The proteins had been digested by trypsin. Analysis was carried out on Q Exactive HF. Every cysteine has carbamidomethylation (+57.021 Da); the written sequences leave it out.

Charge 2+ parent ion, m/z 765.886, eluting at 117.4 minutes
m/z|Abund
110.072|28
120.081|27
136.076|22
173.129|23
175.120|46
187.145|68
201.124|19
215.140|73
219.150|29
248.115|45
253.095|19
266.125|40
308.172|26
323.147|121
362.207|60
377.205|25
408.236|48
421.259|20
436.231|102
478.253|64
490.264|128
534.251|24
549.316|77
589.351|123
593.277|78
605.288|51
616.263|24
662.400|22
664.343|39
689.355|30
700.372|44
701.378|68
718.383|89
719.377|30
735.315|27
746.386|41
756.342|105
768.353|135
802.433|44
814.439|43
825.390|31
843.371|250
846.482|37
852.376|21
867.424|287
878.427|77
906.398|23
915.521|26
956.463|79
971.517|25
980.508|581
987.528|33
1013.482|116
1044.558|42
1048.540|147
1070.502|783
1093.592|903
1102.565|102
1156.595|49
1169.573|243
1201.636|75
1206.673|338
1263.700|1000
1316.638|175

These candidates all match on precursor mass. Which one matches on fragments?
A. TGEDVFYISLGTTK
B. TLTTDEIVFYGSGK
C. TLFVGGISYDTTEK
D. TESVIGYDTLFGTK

C, peptide TLFVGGISYDTTEK.

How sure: 90%
Assigned peaks:
| m/z | ion |
|---|---|
| 120.081 | imm F |
| 136.076 | imm Y |
| 187.145 | a2 |
| 215.140 | b2 |
| 362.207 | b3 |
| 377.205 | y3 |
| 478.253 | y4 |
| 593.277 | y5 |
| 756.342 | y6 |
| 843.371 | y7 |
| 956.463 | y8 |
| 1013.482 | y9 |
| 1070.502 | y10 |
| 1169.573 | y11 |
| 1316.638 | y12 |